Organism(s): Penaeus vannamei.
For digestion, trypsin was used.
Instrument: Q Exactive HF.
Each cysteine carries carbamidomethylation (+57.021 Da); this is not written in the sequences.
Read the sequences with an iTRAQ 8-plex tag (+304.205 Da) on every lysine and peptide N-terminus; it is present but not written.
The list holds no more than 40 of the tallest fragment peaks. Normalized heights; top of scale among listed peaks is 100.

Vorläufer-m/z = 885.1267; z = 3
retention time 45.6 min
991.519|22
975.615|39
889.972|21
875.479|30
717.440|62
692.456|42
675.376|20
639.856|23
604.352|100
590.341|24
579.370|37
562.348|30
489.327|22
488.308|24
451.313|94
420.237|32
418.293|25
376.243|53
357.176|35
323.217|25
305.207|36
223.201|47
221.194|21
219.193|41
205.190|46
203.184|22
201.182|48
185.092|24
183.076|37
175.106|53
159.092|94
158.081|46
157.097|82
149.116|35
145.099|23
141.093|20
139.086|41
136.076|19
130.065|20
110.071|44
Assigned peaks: {"y13^2+": 889.972, "b1 +D": 420.237, "b3 +VA": 590.341, "b6 +GID": 875.479, "a3": 562.348, "immonium W": 159.092}
Top hit: DVAGIDPDDVWNASSSLKR (prob. 0.60)
Observed mass: 2652.358 Da